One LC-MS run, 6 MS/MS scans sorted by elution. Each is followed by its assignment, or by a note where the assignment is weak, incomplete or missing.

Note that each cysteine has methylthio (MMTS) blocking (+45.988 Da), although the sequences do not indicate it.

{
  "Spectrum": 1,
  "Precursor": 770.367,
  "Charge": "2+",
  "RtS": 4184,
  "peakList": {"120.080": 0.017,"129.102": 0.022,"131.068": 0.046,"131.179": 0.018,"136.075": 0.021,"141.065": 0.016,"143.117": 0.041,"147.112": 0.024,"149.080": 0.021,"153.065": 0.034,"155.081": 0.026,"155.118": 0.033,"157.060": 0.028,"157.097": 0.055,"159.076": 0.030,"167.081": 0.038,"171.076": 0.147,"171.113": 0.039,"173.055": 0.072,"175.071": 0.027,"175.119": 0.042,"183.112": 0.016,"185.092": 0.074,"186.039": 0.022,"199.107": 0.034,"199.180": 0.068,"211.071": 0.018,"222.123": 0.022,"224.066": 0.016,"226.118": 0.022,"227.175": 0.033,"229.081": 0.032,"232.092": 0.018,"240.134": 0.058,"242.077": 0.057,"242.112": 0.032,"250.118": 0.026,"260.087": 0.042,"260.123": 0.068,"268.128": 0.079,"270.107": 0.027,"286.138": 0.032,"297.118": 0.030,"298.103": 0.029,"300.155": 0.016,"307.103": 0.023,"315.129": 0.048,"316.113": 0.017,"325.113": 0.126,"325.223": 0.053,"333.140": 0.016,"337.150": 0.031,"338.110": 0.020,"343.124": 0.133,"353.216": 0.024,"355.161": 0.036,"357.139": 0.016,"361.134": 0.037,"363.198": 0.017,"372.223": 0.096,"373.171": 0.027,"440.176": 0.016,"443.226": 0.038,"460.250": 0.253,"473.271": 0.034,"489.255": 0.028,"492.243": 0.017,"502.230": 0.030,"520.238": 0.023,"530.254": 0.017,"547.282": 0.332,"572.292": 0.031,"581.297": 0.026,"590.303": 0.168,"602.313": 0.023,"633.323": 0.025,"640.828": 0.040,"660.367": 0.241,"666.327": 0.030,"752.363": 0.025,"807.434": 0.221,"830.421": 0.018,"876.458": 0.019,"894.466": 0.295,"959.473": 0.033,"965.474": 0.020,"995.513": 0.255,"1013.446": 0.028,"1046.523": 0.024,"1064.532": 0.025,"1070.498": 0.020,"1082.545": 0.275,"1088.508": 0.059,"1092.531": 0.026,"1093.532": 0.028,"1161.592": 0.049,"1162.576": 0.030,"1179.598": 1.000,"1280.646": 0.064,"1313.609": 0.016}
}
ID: GN[+0.9840]STPSTSFLSPSTR
Probability: 0.98
Calculated mass: 1538.7213 Da
Annotated peaks: 120.080 -> F immonium, 157.097 -> int(PS-CO), 167.081 -> int(PS-H2O), 171.113 -> int(TP-CO), 173.055 -> b2, 175.119 -> y1, 185.092 -> int(PS), 199.107 -> int(TP), 232.092 -> a3, 242.077 -> b3-H2O, 260.087 -> b3, 268.128 -> int(STP-H2O), 286.138 -> int(STP), 333.140 -> a4, 343.124 -> b4-H2O, 361.134 -> b4, 363.198 -> y3, 373.171 -> int(STPS), 440.176 -> b5-H2O, 443.226 -> y4-NH3, 460.250 -> y4, 489.255 -> y9-H2O++, 520.238 -> int(PSTSF), 530.254 -> y5-NH3, 547.282 -> y5, 581.297 -> y11-H2O++, 590.303 -> y11++, 633.323 -> int(PSTSFL), 640.828 -> y12++, 660.367 -> y6, 807.434 -> y7, 876.458 -> y8-H2O, 894.466 -> y8, 995.513 -> y9, 1064.532 -> y10-H2O, 1082.545 -> y10, 1161.592 -> y11-H2O, 1162.576 -> y11-NH3, 1179.598 -> y11, 1280.646 -> y12

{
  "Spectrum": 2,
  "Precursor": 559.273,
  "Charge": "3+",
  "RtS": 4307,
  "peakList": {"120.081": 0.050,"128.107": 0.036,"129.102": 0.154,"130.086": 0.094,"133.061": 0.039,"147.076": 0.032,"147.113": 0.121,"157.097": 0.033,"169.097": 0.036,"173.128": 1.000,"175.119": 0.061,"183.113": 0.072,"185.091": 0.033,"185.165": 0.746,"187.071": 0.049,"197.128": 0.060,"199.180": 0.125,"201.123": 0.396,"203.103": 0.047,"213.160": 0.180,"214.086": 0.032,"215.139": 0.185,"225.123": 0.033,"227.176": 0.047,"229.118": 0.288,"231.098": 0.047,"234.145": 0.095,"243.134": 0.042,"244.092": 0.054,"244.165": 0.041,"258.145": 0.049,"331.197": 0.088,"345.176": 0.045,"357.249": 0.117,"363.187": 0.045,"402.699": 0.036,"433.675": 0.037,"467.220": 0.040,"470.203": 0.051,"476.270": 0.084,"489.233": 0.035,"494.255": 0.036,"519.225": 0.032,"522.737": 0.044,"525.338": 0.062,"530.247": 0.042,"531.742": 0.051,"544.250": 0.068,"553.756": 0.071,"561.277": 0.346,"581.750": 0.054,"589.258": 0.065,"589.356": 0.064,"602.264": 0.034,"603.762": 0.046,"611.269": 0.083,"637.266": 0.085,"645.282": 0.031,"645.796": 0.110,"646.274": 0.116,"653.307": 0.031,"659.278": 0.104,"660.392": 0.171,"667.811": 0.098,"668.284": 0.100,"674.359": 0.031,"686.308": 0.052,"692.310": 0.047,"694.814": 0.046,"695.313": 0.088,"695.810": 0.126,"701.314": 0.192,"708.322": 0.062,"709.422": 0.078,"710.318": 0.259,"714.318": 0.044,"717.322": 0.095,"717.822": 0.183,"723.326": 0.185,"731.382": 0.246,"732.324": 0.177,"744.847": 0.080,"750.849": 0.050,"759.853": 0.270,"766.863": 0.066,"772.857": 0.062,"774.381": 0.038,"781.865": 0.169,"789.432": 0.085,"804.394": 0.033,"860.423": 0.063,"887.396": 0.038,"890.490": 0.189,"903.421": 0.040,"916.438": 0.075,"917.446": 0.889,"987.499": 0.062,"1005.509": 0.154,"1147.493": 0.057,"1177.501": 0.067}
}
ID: IVEIDEETPSPAPLK with a calcium ion in place of two protons (+37.947 Da); the site is not settled
Probability: 0.90
Annotated peaks: 129.102 -> y1-H2O, 130.086 -> y1-NH3, 147.113 -> y1, 185.165 -> a2, 213.160 -> b2, 357.249 -> y3, 489.233 -> y9++, 525.338 -> y5, 553.756 -> y10++, 602.264 -> y11-H2O++, 611.269 -> y11++, 667.811 -> y12++, 709.422 -> y7, 723.326 -> y13-H2O++, 732.324 -> y13++, 772.857 -> y14-H2O++, 781.865 -> y14++

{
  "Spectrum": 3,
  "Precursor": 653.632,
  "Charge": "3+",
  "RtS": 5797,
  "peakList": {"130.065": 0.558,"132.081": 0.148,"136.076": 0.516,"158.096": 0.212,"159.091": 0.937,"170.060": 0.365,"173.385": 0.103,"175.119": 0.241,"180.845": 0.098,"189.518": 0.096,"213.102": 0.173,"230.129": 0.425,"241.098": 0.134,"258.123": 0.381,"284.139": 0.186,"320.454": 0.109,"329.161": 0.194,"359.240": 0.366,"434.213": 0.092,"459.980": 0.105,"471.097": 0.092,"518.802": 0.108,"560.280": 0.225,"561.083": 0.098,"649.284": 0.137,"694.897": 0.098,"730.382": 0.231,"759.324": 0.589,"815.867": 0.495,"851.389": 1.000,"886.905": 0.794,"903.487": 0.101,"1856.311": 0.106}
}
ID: WAALGYDISDDQQDIAR with a sodium ion in place of a proton (+21.982 Da); the site is not settled
Probability: 0.90
Annotated peaks: 136.076 -> Y immonium, 159.091 -> W immonium, 175.119 -> y1, 230.129 -> a2, 258.123 -> b2, 329.161 -> b3, 359.240 -> y3, 649.284 -> y11++, 730.382 -> y6, 759.324 -> y13++, 815.867 -> y14++, 851.389 -> y15++, 886.905 -> y16++

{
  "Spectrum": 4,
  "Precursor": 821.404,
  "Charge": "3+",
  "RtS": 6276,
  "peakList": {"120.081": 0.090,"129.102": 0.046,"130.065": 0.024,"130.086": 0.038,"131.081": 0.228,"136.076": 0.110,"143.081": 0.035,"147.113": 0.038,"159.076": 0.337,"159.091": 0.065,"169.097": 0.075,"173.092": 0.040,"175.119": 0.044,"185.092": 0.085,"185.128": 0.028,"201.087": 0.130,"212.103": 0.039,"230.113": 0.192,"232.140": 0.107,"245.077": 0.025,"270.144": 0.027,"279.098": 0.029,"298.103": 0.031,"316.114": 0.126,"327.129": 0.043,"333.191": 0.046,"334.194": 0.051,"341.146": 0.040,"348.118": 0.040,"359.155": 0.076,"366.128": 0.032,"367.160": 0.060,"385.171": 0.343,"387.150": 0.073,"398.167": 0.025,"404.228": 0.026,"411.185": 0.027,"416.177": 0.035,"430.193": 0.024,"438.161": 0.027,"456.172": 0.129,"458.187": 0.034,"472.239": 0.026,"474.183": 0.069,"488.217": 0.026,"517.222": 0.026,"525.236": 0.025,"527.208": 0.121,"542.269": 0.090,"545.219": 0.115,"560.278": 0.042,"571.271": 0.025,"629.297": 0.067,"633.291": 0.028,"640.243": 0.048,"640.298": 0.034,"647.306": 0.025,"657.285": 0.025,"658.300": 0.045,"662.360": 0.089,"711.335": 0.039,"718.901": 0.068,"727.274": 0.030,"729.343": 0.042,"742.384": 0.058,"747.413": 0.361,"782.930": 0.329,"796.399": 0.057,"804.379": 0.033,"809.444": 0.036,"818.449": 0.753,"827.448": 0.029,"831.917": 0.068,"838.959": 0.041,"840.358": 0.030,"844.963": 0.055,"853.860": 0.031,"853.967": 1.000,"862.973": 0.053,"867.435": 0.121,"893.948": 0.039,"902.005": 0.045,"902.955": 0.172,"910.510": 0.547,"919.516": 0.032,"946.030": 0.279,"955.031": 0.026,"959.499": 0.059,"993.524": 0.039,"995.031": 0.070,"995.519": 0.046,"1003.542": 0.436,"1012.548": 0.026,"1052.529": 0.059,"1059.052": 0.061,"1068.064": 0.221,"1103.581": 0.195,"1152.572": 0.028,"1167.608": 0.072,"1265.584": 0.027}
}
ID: SAAEDALAAAGIRPSQILS[+79.9663]PSGSGR
Probability: 0.85
Other candidates: SAAEDALAAAGIRPSQILSPS[+79.9663]GSGR [0.10]; SAAEDALAAAGIRPSQILSPSGS[+79.9663]GR [0.05]
Calculated mass: 2461.1962 Da
Annotated peaks, taking the likeliest candidate: 131.081 -> a2, 143.081 -> int(AA), 159.076 -> b2, 173.092 -> int(AE-CO), 175.119 -> y1, 185.092 -> int(PS), 185.128 -> int(AL), 201.087 -> int(AE), 212.103 -> b3-H2O, 230.113 -> b3, 232.140 -> y2, 245.077 -> int(ED), 298.103 -> int(AED-H2O), 316.114 -> int(AED), 341.146 -> b4-H2O, 359.155 -> b4, 387.150 -> int(AAED), 456.172 -> b5-H2O, 474.183 -> b5, 517.222 -> a6, 527.208 -> b6-H2O, 542.269 -> y6-H2O, 545.219 -> b6, 560.278 -> y6, 629.297 -> y7-H3PO4, 633.291 -> y12++, 640.298 -> b7-H2O, 658.300 -> b7, 662.360 -> y13-H3PO4++, 718.901 -> y14-H3PO4++, 727.274 -> y7, 729.343 -> b8, 742.384 -> y8-H3PO4, 747.413 -> y15-H3PO4++, 782.930 -> y16-H3PO4++, 796.399 -> y15++, 818.449 -> y17-H3PO4++, 831.917 -> y16++, 840.358 -> y8, 853.967 -> y18-H3PO4++, 867.435 -> y17++, 893.948 -> y18-H2O++, 902.955 -> y18++, 910.510 -> y19-H3PO4++, 946.030 -> y20-H3PO4++, 959.499 -> y19++, 1003.542 -> y21-H3PO4++, 1052.529 -> y21++, 1068.064 -> y22-H3PO4++, 1103.581 -> y23-H3PO4++, 1152.572 -> y23++, 1167.608 -> y12-H3PO4, 1265.584 -> y12

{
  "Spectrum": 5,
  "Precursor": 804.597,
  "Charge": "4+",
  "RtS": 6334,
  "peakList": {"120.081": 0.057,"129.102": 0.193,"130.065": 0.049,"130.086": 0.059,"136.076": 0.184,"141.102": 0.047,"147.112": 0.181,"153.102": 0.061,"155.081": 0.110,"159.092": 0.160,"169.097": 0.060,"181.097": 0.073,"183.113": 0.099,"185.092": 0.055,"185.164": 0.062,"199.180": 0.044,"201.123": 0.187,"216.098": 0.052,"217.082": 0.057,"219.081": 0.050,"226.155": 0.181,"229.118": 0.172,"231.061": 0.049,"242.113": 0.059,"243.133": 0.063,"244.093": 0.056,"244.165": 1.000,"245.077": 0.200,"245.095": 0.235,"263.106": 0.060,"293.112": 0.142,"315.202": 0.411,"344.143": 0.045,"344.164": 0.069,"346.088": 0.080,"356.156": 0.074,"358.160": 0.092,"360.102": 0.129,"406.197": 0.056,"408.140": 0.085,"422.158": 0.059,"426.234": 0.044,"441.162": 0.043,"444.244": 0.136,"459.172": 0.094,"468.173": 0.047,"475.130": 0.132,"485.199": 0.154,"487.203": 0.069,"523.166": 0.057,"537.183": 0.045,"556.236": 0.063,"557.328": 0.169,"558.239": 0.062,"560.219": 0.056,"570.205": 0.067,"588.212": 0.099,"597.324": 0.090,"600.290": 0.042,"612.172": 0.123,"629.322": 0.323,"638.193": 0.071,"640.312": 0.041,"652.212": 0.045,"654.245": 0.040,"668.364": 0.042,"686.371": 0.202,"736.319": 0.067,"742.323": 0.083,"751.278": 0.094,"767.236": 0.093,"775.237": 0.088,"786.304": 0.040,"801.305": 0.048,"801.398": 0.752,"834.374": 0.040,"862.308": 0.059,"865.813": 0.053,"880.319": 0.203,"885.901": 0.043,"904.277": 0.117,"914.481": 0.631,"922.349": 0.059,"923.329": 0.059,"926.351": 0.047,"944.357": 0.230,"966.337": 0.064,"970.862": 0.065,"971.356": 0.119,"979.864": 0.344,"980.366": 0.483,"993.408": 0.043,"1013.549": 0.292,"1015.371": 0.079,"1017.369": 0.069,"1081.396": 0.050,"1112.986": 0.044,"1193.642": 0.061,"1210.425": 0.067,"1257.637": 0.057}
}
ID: LDDDEYELPGSNEAGSEDPM[+15.9949]VIDELEAPK + a sodium ion in place of a proton (+21.982 Da) (site open)
Probability: 0.85
Annotated peaks: 129.102 -> y1-H2O, 130.086 -> y1-NH3, 136.076 -> Y immonium, 141.102 -> int(AP-CO), 147.112 -> y1, 155.081 -> int(PG), 169.097 -> int(AP), 201.123 -> a2, 216.098 -> int(AGS), 217.082 -> int(DE-CO), 226.155 -> y2-H2O, 229.118 -> b2, 231.061 -> int(DD), 242.113 -> int(PGS), 243.133 -> int(EL), 244.093 -> int(NE), 244.165 -> y2, 245.077 -> int(DE), 245.095 -> int(PM[+15.9949]), 293.112 -> int(EY), 315.202 -> y3, 344.143 -> b3, 344.164 -> int(PM[+15.9949]V), 346.088 -> int(DDD), 356.156 -> int(PGSN), 358.160 -> int(IDE), 360.102 -> int(DDE), 406.197 -> int(YEL), 408.140 -> int(DEY), 422.158 -> int(EYE), 426.234 -> y4-H2O, 441.162 -> b4-H2O, 444.244 -> y4, 459.172 -> b4, 475.130 -> int(DDDE), 485.199 -> int(PGSNE), 487.203 -> int(DELE), 523.166 -> int(DDEY), 537.183 -> int(DEYE), 556.236 -> int(PGSNEA), 557.328 -> y5, 560.219 -> a5, 570.205 -> b5-H2O, 588.212 -> b5, 597.324 -> y11-CH4SO++, 629.322 -> y11++, 668.364 -> y6-H2O, 686.371 -> y6, 751.278 -> b6, 801.398 -> y7, 834.374 -> y15++, 862.308 -> b7-H2O, 880.319 -> b7, 914.481 -> y8, 993.408 -> b8, 1013.549 -> y9, 1193.642 -> y11-CH4SO, 1257.637 -> y11

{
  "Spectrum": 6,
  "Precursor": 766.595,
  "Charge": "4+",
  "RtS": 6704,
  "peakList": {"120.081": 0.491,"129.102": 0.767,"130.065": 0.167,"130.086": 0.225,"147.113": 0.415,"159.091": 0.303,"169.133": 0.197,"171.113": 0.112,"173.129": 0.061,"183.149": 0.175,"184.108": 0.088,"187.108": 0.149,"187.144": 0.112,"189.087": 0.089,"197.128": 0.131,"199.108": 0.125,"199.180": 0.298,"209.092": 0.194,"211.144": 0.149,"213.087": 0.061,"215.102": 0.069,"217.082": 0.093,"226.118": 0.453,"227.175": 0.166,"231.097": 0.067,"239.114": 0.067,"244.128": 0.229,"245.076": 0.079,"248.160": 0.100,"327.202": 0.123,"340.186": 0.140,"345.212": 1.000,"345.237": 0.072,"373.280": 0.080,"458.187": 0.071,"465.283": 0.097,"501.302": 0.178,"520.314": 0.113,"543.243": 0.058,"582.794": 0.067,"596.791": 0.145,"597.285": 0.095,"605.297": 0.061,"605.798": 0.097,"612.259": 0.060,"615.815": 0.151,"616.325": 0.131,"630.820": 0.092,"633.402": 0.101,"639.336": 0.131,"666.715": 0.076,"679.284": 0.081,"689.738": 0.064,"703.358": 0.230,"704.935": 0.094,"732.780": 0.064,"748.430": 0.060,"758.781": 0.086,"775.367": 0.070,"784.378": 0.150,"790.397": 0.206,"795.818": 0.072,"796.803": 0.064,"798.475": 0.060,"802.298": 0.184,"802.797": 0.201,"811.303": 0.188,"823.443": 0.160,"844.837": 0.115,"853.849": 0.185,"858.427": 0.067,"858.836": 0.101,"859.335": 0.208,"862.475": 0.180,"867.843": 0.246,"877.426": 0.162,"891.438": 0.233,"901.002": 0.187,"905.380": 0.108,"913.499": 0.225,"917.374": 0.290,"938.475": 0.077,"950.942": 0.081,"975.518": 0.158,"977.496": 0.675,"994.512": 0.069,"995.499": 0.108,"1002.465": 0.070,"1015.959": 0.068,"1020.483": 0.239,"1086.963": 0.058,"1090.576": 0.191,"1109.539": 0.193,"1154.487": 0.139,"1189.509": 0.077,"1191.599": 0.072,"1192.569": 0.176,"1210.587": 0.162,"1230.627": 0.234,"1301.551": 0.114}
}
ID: no confident match

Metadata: The analysed material came from Marchantia polymorpha. The enzyme used for digestion was trypsin. Instrument used: Orbitrap Exploris 480. Fragmentation used: HCD.